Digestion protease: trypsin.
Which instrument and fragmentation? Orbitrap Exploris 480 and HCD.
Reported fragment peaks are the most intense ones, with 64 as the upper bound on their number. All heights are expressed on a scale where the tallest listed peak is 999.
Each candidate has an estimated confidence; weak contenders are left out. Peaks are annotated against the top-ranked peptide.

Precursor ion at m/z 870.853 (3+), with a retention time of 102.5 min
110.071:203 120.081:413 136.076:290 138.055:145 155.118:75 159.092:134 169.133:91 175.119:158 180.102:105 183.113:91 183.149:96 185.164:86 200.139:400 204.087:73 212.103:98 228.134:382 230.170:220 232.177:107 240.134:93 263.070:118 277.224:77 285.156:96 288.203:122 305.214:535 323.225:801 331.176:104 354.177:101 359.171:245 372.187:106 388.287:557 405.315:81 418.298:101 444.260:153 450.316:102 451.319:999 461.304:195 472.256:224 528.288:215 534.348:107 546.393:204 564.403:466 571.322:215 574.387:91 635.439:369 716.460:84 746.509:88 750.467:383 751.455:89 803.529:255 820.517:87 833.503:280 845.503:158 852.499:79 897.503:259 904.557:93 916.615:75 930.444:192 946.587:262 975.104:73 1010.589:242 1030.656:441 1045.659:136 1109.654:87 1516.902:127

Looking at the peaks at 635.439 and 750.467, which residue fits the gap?
A residue mass of 115.027, that of aspartate (D), matches the observed gap of 115.028.

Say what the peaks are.
y_1	451.319
y_2	564.403
y_3	635.439
y_4	750.467
y_5	897.503
y_6	1010.589
y_7	1109.654
b_2	228.134
b_3	285.156
b_4	372.187
b_7	1030.656
b_12^2	751.455
y_2-H2O	546.393
y_5-CH4SO	833.503
y_6-CH4SO	946.587
y_7-CH4SO	1045.659
y_12-CH4SO	1516.902
b_4-H2O	354.177
a_2	200.139
int. PGG	212.103
int. PGGF	359.171
int. PGGFL	472.256
int. PGGFLV	571.322
int. SLLK[TMTpro]	746.509
imm. F	120.081
tag ion	305.214

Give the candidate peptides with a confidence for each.
NLGSLLK[TMTpro]PGGFLVIM[Oxidation]DALK[TMTpro]
Match confidence: 0.99
Close rivals: none close

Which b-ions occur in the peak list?
b2, b3, b4, b7 and b12.